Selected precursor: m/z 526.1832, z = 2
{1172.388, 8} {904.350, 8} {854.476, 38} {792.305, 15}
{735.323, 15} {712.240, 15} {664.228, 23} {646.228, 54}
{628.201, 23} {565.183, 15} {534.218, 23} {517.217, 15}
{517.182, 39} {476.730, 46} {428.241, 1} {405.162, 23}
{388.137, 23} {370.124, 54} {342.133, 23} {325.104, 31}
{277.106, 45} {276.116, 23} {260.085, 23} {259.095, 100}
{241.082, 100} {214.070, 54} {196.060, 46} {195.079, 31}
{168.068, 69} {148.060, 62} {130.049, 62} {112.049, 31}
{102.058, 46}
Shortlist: {"EEEEEEEE": "99%"}
Mods: none; Calculated monoisotopic mass: 1050.3513 Da; Precursor mass error: +0.5 ppm; Specificity: one end was not made by the enzyme
Ions assigned:
102.058 → a1
130.049 → y1-H2O
148.060 → y1
241.082 → b2-H2O
259.095 → b2
277.106 → y2
370.124 → b3-H2O
388.137 → b3
517.182 → b4
628.201 → b5-H2O
646.228 → b5
664.228 → y5

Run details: Taxon: Arabidopsis thaliana. Digestion of the proteins employed trypsin. Analysis was carried out on TripleTOF 5600.